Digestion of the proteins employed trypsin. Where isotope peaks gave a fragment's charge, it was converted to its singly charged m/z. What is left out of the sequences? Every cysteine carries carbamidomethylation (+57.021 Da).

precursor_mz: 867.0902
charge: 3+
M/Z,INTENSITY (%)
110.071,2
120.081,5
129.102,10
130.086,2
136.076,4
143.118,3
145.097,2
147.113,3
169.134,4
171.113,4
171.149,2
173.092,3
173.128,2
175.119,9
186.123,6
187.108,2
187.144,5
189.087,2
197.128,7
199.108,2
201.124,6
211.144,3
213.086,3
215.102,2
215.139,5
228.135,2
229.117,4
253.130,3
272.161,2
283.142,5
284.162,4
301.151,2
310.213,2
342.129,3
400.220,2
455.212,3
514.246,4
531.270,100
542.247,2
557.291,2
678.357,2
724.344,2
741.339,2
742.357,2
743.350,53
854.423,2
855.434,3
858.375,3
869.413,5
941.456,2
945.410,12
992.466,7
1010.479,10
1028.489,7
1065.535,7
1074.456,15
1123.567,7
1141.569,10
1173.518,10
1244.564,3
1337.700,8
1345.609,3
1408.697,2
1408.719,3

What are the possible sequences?
* VDGKPEDLSSLLTAVESDPDPCVR	confident

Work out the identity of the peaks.
AV-CO internal	143.118
TA-CO internal	145.097
AV internal	171.113
TA internal	173.092
LS-CO internal	173.128
y1	175.119
GK internal	186.123
a2	187.108
LT-CO internal	187.144
LT-H2O internal	197.128
LS internal	201.124
DP internal	213.086
b2	215.102
LT internal	215.139
DL internal	229.117
TAV internal	272.161
DGK internal	301.151
PED internal	342.129
b4	400.220
PEDL internal	455.212
y4-NH3	514.246
y4	531.270
PEDLS internal	542.247
b13++	678.357
b7	741.339
y6	743.350
b8	854.423
y7	858.375
b9	941.456
y8	945.410
b10-H2O	1010.479
b10	1028.489
y9	1074.456
b11-H2O	1123.567
b11	1141.569
y10	1173.518
y11	1244.564
b13-H2O	1337.700
y12	1345.609
b14-H2O	1408.719